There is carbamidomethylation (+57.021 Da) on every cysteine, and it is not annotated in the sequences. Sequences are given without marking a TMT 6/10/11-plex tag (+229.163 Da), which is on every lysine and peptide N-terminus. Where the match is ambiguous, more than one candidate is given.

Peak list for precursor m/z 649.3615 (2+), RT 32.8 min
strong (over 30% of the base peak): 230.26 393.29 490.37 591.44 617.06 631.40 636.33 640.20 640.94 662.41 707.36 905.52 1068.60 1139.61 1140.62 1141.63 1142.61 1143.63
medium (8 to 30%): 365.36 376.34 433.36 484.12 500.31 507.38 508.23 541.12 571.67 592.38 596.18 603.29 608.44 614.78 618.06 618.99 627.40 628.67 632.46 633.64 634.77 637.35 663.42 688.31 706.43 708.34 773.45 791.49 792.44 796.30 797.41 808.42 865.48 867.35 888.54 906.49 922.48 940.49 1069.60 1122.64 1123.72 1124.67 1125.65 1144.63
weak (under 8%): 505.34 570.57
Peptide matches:
#1 GAFSNSEK [0.90]
Monoisotopic mass: 1296.7080 Da
Precursor error: +0.4 ppm
Explained intensity: 8%
Cleavages seen: 2 of 7
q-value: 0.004
From protein: Neuroepithelial cell-transforming gene 1 protein (NET1, Q7Z628)
Residues: 454-461
Protein's organism: Homo sapiens
Precursor neutral mass: 1296.708 Da
Residues the ladder does not order: G1-A2, F3-E7
Peak assignments:
376.34  y1
940.49  y6
922.48  b7
592.38  y3 or b4
688.31  b5-H2O or y4-H2O
706.43  y4 or b5
640.20  precursor-H2O++

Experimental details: This one is from Homo sapiens. Experimental condition: material: GFP-trap pulldown from cultured cells; treatment: GFP-trap pull-down; method: TMT 10plex, high-pH fractionated, SPS-MS3, Proteome Discoverer result file. The digestion used trypsin. The technique used to fragment the peptides was CID. Fragment masses are of low resolution, good to about 0.5 m/z.